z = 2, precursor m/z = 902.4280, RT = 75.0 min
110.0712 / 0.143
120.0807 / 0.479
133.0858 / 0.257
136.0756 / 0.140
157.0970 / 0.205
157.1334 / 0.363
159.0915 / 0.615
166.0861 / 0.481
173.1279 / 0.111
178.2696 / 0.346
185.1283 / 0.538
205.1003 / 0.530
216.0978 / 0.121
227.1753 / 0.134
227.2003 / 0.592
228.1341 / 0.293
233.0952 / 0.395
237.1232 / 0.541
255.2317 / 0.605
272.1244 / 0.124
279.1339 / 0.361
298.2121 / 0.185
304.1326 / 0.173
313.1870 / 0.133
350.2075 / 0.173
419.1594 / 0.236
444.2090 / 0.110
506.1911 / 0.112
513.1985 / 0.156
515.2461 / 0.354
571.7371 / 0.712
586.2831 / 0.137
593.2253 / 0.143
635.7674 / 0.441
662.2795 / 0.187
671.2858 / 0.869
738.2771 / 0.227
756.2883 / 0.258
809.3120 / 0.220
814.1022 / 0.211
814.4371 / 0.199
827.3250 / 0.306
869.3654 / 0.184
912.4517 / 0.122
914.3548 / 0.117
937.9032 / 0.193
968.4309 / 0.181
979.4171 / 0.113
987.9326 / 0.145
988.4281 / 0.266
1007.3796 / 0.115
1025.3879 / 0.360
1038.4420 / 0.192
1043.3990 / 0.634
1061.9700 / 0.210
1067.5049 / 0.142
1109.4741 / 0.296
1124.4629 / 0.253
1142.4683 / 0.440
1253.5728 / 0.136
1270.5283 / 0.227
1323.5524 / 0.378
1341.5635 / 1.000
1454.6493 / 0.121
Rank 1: TMADSSYASEVQAILAF
Assignment confidence: firm
Theoretical neutral mass: 1802.8397 Da
Matched intensity: 52%
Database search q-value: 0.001
Species: Mus musculus
Interpreted peaks:
b13	1341.5635
b10	1043.3990
y2	237.1232
internal AI	185.1283
a2	205.1003
y1	166.0861
imm. F	120.0807
b11	1142.4683
b2	233.0952
b13-H2O	1323.5524
internal AI-CO	157.1334
b10-H2O	1025.3879
b8	827.3250
internal VQ	228.1341
b7	756.2883
b11-H2O	1124.4629
b4	419.1594
b7-H2O	738.2771
b12	1270.5283
b8-H2O	809.3120
internal AIL	298.2121
b3	304.1326
y3	350.2075
b6	593.2253
imm. Y	136.0756
internal IL	227.1753
internal QAI	313.1870
b14	1454.6493
b9	914.3548
b5	506.1911
internal SEVQ	444.2090

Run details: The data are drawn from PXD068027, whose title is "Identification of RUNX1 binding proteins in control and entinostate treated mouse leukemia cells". Sample from Mus musculus. The study asks which proteins bind the transcription factor RUNX1 in mouse leukemia cells and whether the interactions depend on HDAC1. Mouse CM+ (Cbfb-MYH11) leukemia cells were treated with the HDAC inhibitor entinostat or DMSO for 24 h, and nuclear lysates were immunoprecipitated with anti-RUNX1 antibody for label-free proteomics (four control and five treated replicates). The peptides result from digestion with trypsin. MS instrument: Orbitrap Fusion Lumos | fragmentation: HCD.